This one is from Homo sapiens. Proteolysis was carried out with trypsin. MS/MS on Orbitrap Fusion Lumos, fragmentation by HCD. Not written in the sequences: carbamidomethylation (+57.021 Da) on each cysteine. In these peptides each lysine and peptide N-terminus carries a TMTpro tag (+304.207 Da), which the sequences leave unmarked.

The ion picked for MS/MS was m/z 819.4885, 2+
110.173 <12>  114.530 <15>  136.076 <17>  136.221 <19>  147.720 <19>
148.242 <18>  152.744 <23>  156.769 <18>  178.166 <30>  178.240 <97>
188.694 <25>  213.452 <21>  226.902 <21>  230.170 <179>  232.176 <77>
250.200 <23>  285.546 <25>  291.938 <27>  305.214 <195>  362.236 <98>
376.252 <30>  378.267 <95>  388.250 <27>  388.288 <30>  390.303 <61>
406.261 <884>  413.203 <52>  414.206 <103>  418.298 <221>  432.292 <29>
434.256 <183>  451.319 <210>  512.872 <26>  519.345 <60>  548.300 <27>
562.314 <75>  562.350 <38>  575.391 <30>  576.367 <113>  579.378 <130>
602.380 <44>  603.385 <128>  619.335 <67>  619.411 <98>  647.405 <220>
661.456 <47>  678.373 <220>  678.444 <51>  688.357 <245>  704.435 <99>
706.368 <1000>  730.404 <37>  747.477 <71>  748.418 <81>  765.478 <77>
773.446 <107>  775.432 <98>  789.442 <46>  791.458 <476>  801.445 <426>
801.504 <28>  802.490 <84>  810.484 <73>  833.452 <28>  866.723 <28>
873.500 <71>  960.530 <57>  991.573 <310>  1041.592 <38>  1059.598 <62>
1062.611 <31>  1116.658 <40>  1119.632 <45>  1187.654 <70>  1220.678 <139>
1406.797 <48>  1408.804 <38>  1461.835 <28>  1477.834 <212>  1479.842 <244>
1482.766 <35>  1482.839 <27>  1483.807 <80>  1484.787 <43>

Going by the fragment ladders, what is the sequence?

Precursor neutral mass is 1636.962 Da (m/z 819.4885, charge state 2+).

The y series goes from the C-terminus, and its starting value is water plus a proton (19.018):
y1 451.319: +432.301 = K(+304.21)
y2 579.378: +128.059 = Q
y3 678.444: +99.066 = V
y4 765.478: +87.034 = S
y6 991.573: +226.095 = a gap consistent with E + P
y7 1062.611: +71.038 = A
y8 1119.632: +57.021 = G
y9 1220.678: +101.046 = T
Final y -> MH+: 417.29 = L/I with the terminal +304.21

b series from the N-terminal end, starting value H+ (1.007):
b1 418.298: +417.291 = L/I with the terminal +304.21
b2 519.345: +101.047 = T
b3 576.367: +57.022 = G
b4 647.405: +71.038 = A
b6 873.500: +226.095 = a gap consistent with E + P
b7 960.530: +87.030 = S
b8 1059.598: +99.068 = V
b9 1187.654: +128.056 = Q
Step from the final b ion to the whole peptide (MH+ - H2O): 432.31 = K(+304.21)

Putting the steps together: LTGA<226.095>SVQK. This is not a full sequence. Read L as L or I.

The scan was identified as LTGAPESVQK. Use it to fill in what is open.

The gap of 226.095 is PE, calculated 226.095.
Its calculated mass is 1636.965 Da, and the precursor gives 1636.962.

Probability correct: 99%
Peak assignments: 305.214 is tag ion | 390.303 is a1+ | 413.203 is internal-PESV | 418.298 is b1+ | 451.319 is y1+ | 519.345 is b2+ | 562.350 is y2-NH3+ | 576.367 is b3+ | 579.378 is y2+ | 619.411 is a4+ | 647.405 is b4+ | 678.444 is y3+ | 765.478 is y4+ | 810.484 is p-H2O++ | 873.500 is b6+ | 960.530 is b7+ | 991.573 is y6+ | 1041.592 is b8-H2O+ | 1059.598 is b8+ | 1062.611 is y7+ | 1119.632 is y8+ | 1187.654 is b9+ | 1220.678 is y9+